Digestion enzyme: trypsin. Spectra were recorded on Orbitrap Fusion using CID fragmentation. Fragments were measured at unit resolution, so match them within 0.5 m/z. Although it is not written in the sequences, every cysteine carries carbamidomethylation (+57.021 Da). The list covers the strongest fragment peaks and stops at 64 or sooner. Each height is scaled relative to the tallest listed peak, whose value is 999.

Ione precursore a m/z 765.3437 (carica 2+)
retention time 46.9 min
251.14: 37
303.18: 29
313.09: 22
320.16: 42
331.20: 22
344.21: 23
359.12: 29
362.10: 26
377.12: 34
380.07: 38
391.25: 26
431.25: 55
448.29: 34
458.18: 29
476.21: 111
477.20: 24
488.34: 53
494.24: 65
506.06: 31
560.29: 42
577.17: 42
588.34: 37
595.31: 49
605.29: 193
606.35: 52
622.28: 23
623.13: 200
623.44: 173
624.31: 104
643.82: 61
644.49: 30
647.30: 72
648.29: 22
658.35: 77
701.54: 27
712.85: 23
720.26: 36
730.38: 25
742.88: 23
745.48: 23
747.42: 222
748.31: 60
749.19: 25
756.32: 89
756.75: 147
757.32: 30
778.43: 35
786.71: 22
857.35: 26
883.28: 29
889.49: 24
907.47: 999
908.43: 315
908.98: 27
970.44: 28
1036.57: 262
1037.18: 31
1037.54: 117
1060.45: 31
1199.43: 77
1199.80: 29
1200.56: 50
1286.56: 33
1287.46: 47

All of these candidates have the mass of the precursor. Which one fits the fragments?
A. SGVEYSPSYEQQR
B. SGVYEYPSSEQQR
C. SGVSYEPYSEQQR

It's C: SGVSYEPYSEQQR. The counts of b and y ions that match are 9 for A, 8 for B and 15 for C.

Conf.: firm, 99%
Peak annotations:
- b4-H2O+, 313.09
- b4+, 331.20
- y3+, 431.25
- b5-H2O+, 476.21
- b5-H2O+ isotope, 477.20
- b5+, 494.24
- y4+, 560.29
- a6+, 595.31
- b6-H2O+, 605.29
- b6-H2O+ isotope, 606.35
- b6+, 623.13
- y10++, 643.82
- y5+, 647.30
- y5+ isotope, 648.29
- b7+, 720.26
- precursor-H2O++, 756.32
- y7-H2O+, 889.49
- y7+, 907.47
- y7+ isotope, 908.43
- b9+, 970.44
- y8+, 1036.57
- y10+, 1286.56